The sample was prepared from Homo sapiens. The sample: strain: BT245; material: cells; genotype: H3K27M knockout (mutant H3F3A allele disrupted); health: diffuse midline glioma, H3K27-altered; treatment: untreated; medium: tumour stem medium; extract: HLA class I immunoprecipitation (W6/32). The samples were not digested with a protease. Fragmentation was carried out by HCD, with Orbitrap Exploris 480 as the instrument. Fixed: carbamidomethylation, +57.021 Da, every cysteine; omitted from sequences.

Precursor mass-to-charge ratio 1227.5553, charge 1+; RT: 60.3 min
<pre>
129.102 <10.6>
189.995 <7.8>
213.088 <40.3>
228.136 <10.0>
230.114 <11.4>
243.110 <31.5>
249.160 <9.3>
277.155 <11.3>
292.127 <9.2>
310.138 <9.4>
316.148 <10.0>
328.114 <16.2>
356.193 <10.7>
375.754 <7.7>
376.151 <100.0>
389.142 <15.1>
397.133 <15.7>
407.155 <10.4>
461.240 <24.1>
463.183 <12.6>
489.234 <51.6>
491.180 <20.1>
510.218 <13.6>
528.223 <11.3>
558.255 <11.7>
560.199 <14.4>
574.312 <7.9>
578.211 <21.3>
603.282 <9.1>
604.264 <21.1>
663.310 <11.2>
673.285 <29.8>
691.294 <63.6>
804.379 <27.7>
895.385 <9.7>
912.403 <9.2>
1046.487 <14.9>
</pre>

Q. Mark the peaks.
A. 310.138 = y2+ +QY | 912.403 = y7+ | 316.148 = b3+ +LSD | 528.223 = b5+ +PD | 691.294 = b6+ +Y | 804.379 = b7+ +I | 1046.487 = b9+ +NQ | 292.127 = y2-H2O+ | 895.385 = y7-NH3+ | 510.218 = b5-H2O+ | 673.285 = b6-H2O+ | 328.114 = internal-DPD | 356.193 = internal-INQ | 376.151 = internal-PDY | 489.234 = internal-PDYI

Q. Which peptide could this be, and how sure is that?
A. LSDPDYINQY
Probability: 99%

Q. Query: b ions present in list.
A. b3, b5, b6, b7 and b9.

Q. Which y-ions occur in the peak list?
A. y2 and y7.

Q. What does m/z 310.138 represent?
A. The annotation at m/z 310.138 is y2+, which stands for the last 2 residues (QY), charge 1+.

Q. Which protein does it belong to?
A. Sorting nexin-13 (SNX13, Q9Y5W8), residues 266 to 275.